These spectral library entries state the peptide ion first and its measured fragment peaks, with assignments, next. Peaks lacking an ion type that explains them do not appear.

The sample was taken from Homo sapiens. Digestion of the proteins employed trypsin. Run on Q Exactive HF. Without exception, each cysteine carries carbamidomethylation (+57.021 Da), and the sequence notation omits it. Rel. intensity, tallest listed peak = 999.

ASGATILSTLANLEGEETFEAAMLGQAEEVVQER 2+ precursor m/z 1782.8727
-----
175.119	470 = y1
304.161	316 = y2
370.171	324 = b5-H2O
388.183	130 = b5
432.219	713 = y3
483.257	568 = b6-H2O
501.272	249 = b6
531.288	550 = y4
596.339	333 = b7-H2O
614.350	230 = b7
630.356	361 = y5
759.402	363 = y6
784.421	240 = b9-H2O
888.446	277 = y7
897.496	129 = b10-H2O
959.472	557 = y8
1087.526	148 = y9
1144.560	999 = y10
1257.645	452 = y11
1388.678	396 = y12
1459.731	330 = y13
1530.768	279 = y14
1659.793	69 = y15
1806.851	73 = y16
-----
Match confidence: secure, 99%